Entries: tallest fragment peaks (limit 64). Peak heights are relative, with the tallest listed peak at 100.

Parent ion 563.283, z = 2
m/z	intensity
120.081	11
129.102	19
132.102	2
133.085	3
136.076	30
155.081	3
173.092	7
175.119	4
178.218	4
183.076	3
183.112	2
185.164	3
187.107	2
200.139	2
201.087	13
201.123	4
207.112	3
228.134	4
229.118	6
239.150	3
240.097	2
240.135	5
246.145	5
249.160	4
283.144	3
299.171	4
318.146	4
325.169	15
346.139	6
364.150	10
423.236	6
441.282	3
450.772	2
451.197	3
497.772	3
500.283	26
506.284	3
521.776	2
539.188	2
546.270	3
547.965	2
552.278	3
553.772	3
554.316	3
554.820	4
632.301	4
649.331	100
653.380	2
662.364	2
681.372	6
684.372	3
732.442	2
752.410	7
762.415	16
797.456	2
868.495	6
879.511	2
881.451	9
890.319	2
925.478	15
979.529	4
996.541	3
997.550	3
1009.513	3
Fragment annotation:
175.119	y1 +R
423.236	y3 +TF
552.278	y4 +E
649.331	y5 +P
325.169	y5^2
762.415	y6 +L
925.478	y7 +Y
201.087	b2 +EA
364.150	b3 +Y
632.301	y5-17
183.076	b2-18
346.139	b3-18
173.092	a2
120.081	immonium F
136.076	immonium Y
Proposed sequence: EAYLPETFR (confident)
Modified residues: none; Chemical formula: C52H76N12O16; Theoretical neutral mass: 1124.5502 Da; Share of listed intensity explained: 55%; Bonds covered: 6 of 8; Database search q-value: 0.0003; Source protein: Stromal membrane-associated protein 2 (SMAP2, Q8WU79)
Another precursor seems to contribute: KQALKYFNL (2+, m/z 562.83): y1 132.102, y2 246.145, b4 441.282, y5 684.372, b6 732.442, y6 797.456, y7 868.495, b7 879.511

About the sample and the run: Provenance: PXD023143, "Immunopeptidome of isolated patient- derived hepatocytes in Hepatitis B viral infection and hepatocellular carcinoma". Sample: Homo sapiens. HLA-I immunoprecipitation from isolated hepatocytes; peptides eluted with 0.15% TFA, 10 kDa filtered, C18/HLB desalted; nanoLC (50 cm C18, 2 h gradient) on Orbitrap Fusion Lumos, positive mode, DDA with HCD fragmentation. Sample details: extract: HLA-I bound peptides (immunoprecipitation). The samples were not digested with a protease. Mass spectrometer: Orbitrap Fusion Lumos. Fragmentation method: HCD.